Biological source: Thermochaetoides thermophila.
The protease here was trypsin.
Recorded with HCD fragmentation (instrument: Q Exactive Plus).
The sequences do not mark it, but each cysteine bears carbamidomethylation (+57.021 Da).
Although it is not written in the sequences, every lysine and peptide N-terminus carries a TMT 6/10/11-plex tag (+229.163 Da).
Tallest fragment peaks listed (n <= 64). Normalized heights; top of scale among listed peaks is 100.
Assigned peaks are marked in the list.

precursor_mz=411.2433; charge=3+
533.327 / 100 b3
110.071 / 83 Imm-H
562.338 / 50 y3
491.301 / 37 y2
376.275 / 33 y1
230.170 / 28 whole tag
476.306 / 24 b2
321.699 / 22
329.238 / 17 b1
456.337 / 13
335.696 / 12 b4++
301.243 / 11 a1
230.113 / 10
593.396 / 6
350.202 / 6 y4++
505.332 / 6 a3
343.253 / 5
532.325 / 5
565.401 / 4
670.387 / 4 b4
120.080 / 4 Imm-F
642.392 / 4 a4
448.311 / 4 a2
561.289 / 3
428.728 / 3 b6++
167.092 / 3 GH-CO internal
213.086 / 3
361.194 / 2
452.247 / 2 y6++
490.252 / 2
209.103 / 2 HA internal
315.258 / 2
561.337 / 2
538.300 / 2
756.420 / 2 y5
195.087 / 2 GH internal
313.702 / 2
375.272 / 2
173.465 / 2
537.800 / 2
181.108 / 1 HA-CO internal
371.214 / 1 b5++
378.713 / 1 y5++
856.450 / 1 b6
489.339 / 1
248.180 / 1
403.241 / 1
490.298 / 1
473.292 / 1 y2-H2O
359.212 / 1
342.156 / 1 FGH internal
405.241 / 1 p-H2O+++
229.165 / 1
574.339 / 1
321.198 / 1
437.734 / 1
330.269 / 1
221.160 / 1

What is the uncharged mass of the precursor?
(m/z − 1.00728) × 3 = 1230.708 Da.

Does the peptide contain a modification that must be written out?
No modification to report.

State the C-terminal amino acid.
K (lysine).

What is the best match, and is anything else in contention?
1) VFGHADK	firm, 99%

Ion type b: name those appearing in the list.
b1, b2, b3, b4, b5 and b6.

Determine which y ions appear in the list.
y1, y2, y3, y4, y5 and y6.

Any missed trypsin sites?
No missed cleavages.

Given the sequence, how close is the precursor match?
m/z (calc) = 411.2448; error = -3.7 ppm.